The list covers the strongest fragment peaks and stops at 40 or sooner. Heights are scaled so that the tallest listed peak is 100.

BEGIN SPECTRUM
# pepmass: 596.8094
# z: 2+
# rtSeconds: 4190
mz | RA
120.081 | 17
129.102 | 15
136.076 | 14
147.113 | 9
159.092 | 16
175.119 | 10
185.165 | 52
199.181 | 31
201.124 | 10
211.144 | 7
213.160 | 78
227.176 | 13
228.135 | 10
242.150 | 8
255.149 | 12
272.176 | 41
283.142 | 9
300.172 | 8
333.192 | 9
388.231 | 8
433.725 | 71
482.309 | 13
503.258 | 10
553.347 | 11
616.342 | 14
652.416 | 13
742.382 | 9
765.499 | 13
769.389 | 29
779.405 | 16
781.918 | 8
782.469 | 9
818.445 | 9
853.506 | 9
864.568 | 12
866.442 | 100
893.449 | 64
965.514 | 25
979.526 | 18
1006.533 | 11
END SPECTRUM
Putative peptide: WINYLDVNR [99%]
Modified residues: none
Monoisotopic mass: 1191.6037 Da
Error: +0.5 ppm
Peak assignments: [(136.076, "immonium Y"), (159.092, "immonium W"), (175.119, "y1"), (272.176, "a2"), (300.172, "b2"), (388.231, "y3"), (503.258, "y4"), (616.342, "y5"), (779.405, "y6"), (893.449, "y7"), (1006.533, "y8")]
Another precursor seems to contribute: GDGVVLVAPPLR [z=2] - y4 482.309, y5 553.347, y6 652.416, y7 765.499, y8 864.568

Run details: The biological source of the sample is Cricetulus griseus. The protease used was trypsin. Peptides were fragmented with HCD and the spectra were recorded on Orbitrap Eclipse.